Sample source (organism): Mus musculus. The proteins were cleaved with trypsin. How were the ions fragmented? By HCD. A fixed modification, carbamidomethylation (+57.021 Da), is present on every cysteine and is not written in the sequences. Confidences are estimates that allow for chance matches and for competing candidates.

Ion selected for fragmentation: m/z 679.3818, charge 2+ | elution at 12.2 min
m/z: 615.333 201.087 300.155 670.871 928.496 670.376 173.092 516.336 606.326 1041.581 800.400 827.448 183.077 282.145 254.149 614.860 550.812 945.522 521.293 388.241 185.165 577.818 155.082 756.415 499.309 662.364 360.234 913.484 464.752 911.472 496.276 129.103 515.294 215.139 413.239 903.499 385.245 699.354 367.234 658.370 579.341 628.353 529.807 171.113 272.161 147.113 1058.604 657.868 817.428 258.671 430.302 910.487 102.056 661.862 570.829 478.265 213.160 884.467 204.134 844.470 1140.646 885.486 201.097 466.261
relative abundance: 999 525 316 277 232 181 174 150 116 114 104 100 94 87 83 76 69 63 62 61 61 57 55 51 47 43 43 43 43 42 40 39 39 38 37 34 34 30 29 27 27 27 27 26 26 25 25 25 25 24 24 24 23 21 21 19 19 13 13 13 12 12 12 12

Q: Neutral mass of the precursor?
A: 1356.749 Da, from (m/z − 1.00728) × 2.

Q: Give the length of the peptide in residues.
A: Residues: 12.

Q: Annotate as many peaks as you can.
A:
- 147.11: y1 +K
- 204.13: y2 +G
- 360.23: y3 +R
- 516.34: y4 +R
- 844.47: y7 +AQE
- 945.52: y8 +T
- 1058.60: y9 +I
- 529.81: y9(2+)
- 579.34: y10(2+) +V
- 614.86: y11(2+) +A
- 201.09: b2 +EA
- 300.16: b3 +V
- 413.24: b4 +I
- 577.82: b10(2+)
- 606.33: b11(2+) +G
- 129.10: y1-H2O
- 499.31: y4-NH3
- 628.35: y5-NH3
- 756.42: y6-NH3
- 827.45: y7-NH3
- 928.50: y8-NH3
- 464.75: y8-NH3(2+)
- 1041.58: y9-NH3
- 521.29: y9-NH3(2+)
- 1140.65: y10-NH3
- 570.83: y10-NH3(2+)
- 183.08: b2-H2O
- 282.15: b3-H2O
- 496.28: b5-H2O
- 102.06: a1
- 173.09: a2
- 272.16: a3
- 385.25: a4
- 670.38: p-H2O(2+)
- 670.87: p-NH3(2+)
- 171.11: internal AV
- 185.17: internal VI-CO
- 213.16: internal VI
- 215.14: internal IT

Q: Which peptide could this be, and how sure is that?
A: EAVITAQERRGK (0.99)

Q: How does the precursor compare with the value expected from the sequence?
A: The theoretical m/z is 679.3810, which gives an error of +1.2 ppm.

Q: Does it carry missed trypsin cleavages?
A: No cut occurred after R9 and R10, so the count is 2.

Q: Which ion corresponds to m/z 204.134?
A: The ion at m/z 204.134 is y2, corresponding to the last 2 residues (GK), charge 1+.